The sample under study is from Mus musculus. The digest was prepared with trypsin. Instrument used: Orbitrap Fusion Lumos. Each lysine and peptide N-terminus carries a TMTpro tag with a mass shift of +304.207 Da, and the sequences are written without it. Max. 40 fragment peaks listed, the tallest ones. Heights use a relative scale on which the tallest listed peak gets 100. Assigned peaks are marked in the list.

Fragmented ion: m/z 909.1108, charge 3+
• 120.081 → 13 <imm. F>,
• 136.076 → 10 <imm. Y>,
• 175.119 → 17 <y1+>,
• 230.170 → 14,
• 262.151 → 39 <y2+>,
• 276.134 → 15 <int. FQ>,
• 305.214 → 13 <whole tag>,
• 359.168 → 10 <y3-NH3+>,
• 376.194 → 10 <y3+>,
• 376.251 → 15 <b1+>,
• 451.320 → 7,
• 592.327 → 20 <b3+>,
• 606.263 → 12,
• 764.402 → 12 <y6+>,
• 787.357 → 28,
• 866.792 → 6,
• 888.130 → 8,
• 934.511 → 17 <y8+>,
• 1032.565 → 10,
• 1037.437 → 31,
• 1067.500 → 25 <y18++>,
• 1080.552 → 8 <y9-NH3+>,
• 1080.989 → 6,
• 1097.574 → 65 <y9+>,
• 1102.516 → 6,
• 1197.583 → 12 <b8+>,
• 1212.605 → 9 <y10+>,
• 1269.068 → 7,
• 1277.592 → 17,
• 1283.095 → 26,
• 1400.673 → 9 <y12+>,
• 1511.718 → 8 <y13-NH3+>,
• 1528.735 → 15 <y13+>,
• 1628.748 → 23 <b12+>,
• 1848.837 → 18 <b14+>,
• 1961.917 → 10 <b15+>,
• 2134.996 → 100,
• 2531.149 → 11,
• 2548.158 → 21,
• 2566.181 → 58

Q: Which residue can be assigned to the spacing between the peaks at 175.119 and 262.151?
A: Delta = 87.032; match: serine (S) (residue mass 87.032).

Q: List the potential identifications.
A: ATN[Deamidated]YNRGDQSTDYGIFQINSR 98%

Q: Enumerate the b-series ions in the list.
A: b1, b3, b8, b12, b14 and b15.

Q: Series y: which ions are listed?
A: y1, y2, y3, y6, y8, y9, y10, y12, y13 and y18.